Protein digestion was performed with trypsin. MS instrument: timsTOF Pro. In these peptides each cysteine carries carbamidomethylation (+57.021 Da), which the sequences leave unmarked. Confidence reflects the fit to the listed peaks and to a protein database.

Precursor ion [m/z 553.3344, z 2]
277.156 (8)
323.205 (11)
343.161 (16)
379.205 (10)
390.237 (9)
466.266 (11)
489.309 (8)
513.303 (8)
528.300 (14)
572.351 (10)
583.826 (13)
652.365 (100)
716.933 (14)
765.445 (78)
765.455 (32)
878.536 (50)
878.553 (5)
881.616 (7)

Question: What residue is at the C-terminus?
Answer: Lysine, i.e. K.

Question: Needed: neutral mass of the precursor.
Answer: M = (m/z − 1.00728) × 2 = 1104.654 Da.

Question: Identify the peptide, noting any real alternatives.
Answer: NLLIYTQIK
Conf.: 99%

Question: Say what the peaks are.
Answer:
| m/z | ion |
|---|---|
| 277.156 | internal IY |
| 323.205 | b3-H2O |
| 390.237 | internal LIY |
| 489.309 | y4 |
| 652.365 | y5 |
| 765.455 | y6 |
| 878.536 | y7 |

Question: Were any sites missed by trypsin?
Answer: No, none.

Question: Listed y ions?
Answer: y4, y5, y6 and y7.